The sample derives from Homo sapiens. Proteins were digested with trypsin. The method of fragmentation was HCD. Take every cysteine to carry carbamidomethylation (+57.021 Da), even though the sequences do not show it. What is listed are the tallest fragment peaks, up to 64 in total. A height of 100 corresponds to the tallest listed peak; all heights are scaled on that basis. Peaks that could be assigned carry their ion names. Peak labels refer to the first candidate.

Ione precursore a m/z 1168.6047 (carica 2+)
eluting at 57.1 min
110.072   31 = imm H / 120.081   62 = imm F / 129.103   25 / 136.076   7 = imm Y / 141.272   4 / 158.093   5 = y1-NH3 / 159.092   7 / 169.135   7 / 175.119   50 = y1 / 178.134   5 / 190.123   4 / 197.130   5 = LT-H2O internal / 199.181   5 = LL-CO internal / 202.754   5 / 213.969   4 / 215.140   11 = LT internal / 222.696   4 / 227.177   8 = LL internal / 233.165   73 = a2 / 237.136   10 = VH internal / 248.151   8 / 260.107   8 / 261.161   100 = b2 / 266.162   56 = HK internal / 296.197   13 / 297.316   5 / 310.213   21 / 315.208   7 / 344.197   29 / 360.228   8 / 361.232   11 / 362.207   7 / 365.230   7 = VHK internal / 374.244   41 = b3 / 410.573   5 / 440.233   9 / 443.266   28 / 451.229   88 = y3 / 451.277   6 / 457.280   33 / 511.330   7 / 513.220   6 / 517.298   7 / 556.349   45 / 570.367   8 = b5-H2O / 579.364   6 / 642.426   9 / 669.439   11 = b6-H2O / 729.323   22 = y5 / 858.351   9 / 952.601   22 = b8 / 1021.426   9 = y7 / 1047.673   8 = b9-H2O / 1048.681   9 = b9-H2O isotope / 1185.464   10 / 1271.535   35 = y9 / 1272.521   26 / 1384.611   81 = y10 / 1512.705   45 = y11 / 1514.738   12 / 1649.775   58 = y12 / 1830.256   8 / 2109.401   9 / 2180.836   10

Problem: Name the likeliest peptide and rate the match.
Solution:
- LFLLTVHKLSYYEYDFER 99%